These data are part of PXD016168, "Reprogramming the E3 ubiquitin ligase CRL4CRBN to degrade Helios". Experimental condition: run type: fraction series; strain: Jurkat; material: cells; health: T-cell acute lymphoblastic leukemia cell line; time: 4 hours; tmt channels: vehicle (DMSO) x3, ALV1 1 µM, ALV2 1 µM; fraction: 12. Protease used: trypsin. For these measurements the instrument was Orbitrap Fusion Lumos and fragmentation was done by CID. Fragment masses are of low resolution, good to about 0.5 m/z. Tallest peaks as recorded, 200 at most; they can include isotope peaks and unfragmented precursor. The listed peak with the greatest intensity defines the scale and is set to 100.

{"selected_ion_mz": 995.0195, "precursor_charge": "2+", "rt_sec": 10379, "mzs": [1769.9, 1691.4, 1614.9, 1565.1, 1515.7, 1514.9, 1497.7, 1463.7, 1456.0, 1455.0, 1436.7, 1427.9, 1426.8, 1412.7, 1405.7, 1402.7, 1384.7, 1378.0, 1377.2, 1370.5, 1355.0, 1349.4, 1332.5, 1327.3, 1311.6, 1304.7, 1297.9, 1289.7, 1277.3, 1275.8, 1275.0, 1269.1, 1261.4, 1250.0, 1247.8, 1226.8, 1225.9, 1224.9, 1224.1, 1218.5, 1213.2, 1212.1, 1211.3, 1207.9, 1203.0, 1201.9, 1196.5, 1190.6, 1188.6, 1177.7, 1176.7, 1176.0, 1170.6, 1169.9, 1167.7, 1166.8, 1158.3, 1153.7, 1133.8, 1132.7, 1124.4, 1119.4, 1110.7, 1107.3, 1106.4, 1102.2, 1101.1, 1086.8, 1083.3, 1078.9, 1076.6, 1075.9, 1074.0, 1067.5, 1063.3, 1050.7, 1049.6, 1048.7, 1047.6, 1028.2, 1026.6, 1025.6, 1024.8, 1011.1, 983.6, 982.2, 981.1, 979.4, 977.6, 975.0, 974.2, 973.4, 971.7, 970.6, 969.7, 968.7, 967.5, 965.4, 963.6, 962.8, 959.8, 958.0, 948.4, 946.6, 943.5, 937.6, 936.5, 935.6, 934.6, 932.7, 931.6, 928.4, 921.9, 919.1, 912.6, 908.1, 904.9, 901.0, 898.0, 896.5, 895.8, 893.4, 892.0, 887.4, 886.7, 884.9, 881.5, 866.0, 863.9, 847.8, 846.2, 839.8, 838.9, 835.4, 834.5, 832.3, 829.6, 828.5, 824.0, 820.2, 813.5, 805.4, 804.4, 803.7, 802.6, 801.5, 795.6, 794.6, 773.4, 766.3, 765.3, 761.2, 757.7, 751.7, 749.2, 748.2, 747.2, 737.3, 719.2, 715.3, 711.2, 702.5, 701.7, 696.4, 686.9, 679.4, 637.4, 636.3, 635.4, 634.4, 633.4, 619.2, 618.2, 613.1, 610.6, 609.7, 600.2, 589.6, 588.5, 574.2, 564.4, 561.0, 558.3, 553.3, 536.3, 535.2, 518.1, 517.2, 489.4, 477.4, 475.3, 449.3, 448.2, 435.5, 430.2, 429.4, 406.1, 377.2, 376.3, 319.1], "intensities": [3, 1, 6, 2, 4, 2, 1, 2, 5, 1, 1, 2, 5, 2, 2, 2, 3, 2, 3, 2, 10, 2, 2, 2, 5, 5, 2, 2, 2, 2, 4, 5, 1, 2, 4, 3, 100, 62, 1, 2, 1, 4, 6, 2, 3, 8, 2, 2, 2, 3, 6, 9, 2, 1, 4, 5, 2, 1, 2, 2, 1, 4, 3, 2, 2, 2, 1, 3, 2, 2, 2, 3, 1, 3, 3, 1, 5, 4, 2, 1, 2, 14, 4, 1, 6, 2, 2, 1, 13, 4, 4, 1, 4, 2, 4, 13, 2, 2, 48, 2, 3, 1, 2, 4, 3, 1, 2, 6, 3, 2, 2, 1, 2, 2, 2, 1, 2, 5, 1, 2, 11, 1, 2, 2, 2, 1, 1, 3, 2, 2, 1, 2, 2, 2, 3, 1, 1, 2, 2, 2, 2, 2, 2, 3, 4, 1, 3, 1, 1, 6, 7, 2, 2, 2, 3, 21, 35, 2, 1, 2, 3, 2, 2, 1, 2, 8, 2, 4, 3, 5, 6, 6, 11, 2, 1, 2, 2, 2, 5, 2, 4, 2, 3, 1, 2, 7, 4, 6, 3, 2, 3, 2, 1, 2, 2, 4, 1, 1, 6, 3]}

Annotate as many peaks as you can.
319.1 → b2
376.3 → y1
377.2 → y1 isotope
475.3 → y2
517.2 → b4-H2O
535.2 → b4
536.3 → b4 isotope
588.5 → y3
589.6 → y3 isotope
618.2 → b5-H2O
636.3 → b5
747.2 → b6-H2O
748.2 → b6-H2O isotope
765.3 → b6
802.6 → y5
1110.7 → y8-NH3
1224.9 → y9

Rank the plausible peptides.
(ac)-M(ox)ESETEPEPVTLLVK(tmt)
Confidence: almost certain, 99%

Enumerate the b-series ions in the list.
b2, b4, b5 and b6.

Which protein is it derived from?
Homocysteine-responsive endoplasmic reticulum-resident ubiquitin-like domain member 1 protein (HERPUD1, Q15011), residues 1 to 15.

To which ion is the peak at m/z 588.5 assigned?
You are looking at y3 at m/z 588.5, which corresponds to the last 3 residues (LVK), charge 1+.

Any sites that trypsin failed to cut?
None.